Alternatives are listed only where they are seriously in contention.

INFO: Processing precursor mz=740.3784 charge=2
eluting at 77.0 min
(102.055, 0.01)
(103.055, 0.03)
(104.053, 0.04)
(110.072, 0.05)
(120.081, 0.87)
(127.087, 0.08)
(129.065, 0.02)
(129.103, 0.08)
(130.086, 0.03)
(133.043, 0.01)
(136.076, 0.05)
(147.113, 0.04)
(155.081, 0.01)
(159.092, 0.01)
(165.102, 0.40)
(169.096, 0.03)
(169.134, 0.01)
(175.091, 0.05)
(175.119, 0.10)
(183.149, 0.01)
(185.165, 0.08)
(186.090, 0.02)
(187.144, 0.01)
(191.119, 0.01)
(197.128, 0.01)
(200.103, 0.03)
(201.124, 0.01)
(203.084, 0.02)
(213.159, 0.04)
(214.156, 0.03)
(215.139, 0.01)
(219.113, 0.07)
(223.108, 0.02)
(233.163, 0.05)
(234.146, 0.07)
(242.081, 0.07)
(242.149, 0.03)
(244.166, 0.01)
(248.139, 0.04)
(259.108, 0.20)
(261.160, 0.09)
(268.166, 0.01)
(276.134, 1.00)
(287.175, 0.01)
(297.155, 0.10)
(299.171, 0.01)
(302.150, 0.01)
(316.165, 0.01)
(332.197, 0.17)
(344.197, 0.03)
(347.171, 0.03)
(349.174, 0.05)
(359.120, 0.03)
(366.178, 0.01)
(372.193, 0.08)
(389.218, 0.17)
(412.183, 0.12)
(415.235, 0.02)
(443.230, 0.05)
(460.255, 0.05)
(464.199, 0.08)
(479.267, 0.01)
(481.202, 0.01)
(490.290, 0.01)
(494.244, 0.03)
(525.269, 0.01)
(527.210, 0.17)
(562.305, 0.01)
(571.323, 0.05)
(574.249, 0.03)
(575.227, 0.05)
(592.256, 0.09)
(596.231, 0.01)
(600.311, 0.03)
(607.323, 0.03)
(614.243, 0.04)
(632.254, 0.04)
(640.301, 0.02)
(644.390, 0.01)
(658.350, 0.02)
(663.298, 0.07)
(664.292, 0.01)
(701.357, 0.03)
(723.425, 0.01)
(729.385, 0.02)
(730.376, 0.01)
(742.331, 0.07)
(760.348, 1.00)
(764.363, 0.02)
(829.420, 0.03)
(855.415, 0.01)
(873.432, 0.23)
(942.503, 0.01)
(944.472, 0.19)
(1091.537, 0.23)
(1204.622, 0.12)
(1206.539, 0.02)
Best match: FQIFALPAQDDSK, probability 0.99
Modifications: none; Chemical formula: C68H102N16O21; Error: +1.1 ppm; Explained intensity: 77%; Bond coverage: 11 of 12; Protein: KY-like immunoglobulin-like domain-containing protein (DPMN_098605, A0A9D4LCH7); Location: 92-104; Species: Dreissena polymorpha; Neutral mass: 1478.742 Da; Order not shown by the fragments: F1-Q2
Marked peaks:
  276.13 b2
  760.35 y7
  120.08 Imm-F
  873.43 y8
  1091.54 y10
  259.11 b2-NH3
  944.47 y9
  527.21 internal PAQDD
  389.22 b3
  332.20 internal IFA
  1204.62 y11
  412.18 internal PAQD
  297.16 internal PAQ
  592.26 y5
  261.16 internal IF
  372.19 b3-NH3
  129.10 y1-H2O
  464.20 y4
  742.33 y7-H2O
  663.30 y6
  234.15 y2
  219.11 internal FA
  349.17 y3
  460.26 internal QIFA
  575.23 y5-NH3
  233.16 internal IF-CO
  248.14 a2
  147.11 y1
  614.24 internal PAQDDS
  214.16 internal QI-CO
  200.10 internal AQ
  607.32 b5
  574.25 y5-H2O
  130.09 y1-NH3
  359.12 internal QDD
  242.15 internal QI
  169.10 internal PA
  855.42 y8-H2O
  191.12 internal FA-CO

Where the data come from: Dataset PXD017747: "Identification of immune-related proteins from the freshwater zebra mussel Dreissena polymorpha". This one is from Dreissena polymorpha. Cleavage enzyme: trypsin. Mass spectrometer: Q Exactive HF.